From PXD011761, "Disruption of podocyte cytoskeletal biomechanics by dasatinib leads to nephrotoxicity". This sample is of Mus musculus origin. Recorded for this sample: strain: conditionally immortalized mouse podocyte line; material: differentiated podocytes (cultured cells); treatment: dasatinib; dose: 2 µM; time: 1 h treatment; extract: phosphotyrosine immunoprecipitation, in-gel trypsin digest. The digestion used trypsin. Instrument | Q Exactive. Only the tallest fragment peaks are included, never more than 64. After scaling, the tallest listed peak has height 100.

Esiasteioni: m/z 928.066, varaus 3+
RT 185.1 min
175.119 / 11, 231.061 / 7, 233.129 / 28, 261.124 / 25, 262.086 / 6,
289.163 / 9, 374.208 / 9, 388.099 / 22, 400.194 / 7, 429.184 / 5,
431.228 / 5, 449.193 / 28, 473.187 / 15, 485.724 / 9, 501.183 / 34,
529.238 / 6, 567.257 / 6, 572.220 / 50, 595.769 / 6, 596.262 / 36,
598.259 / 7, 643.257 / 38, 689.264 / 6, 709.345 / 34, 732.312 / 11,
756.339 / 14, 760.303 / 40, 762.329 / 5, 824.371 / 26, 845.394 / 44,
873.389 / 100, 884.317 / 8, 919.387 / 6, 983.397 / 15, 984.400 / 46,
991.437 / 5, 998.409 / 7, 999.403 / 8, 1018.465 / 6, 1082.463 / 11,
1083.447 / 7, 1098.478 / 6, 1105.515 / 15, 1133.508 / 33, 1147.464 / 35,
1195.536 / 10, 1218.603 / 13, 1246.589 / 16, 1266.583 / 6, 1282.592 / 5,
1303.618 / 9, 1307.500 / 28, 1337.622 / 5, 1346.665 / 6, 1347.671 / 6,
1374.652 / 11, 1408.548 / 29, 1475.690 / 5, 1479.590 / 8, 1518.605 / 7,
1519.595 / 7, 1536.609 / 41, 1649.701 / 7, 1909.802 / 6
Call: GRADEC[Carbamidomethyl]ALPYLGATC[Carbamidomethyl]YC[Carbamidomethyl]DLFC[Carbamidomethyl]NR - 99%
Calculated monoisotopic mass: 2781.1768 Da
Explained intensity: 70%
Backbone bonds with an ion: 19 of 22
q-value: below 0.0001
Protein: Tubulointerstitial nephritis antigen-like (Tinagl1, Q99JR5)
Residues: 56-78
Measured neutral mass: 2781.176 Da
Labelled peaks: y1 = 175.119 | y2 = 289.163 | y3 = 449.193 | y4 = 596.262 | y5 = 709.345 | y6 = 824.371 | y7 = 984.400 | y8 = 1147.464 | y9 = 1307.500 | y10 = 1408.548 | y11 = 1479.590 | y12 = 1536.609 | y13 = 1649.701 | y15 = 1909.802 | b4 = 400.194 | b5 = 529.238 | b6 = 689.264 | b7 = 760.303 | b8 = 873.389 | b9^2+ = 485.724 | b10 = 1133.508 | b10^2+ = 567.257 | b11 = 1246.589 | b12 = 1303.618 | b13 = 1374.652 | b14 = 1475.690 | y12-H2O = 1518.605 | y12-NH3 = 1519.595 | a7 = 732.312 | a8 = 845.394 | a10 = 1105.515 | a11 = 1218.603 | int PY-CO = 233.129 | int PY = 261.124 | int TC[Carbamidomethyl] = 262.086 | int LPY = 374.208 | int PYLG = 431.228